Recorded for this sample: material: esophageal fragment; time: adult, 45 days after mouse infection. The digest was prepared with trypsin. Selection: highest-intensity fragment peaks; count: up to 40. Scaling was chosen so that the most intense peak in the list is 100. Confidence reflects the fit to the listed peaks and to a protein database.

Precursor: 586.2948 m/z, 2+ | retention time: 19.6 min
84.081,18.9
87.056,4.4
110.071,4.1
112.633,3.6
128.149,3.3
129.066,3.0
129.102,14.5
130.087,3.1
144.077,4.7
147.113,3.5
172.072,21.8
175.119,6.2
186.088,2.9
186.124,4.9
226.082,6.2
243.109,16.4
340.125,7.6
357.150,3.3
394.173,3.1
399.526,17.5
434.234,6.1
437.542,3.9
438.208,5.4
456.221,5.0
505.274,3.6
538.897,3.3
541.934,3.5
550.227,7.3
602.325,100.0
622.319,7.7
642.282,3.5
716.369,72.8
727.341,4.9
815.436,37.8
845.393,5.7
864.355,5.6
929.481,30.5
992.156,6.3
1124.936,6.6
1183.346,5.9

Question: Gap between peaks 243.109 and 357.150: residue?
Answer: With a residue mass of 114.043, asparagine (N) matches the gap of 114.041.

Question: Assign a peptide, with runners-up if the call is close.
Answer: NGANVNPAGTTR, high, 99%

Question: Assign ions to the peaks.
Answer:
602.33: y6
716.37: y7
815.44: y8
929.48: y9
172.07: b2
243.11: b3
340.13: b4-NH3
226.08: b3-NH3
175.12: y1
434.23: y4
438.21: b5-H2O
456.22: b5
144.08: a2
87.06: a1
505.27: y5
357.15: b4
129.07: internal GA
186.09: internal AN

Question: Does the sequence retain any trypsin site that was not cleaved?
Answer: There are none.

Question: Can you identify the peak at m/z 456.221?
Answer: The peak at m/z 456.221 comes from b5, that is, the first 5 residues (NGANV), charge 1+.

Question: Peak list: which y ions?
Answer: y1, y4, y5, y6, y7, y8 and y9.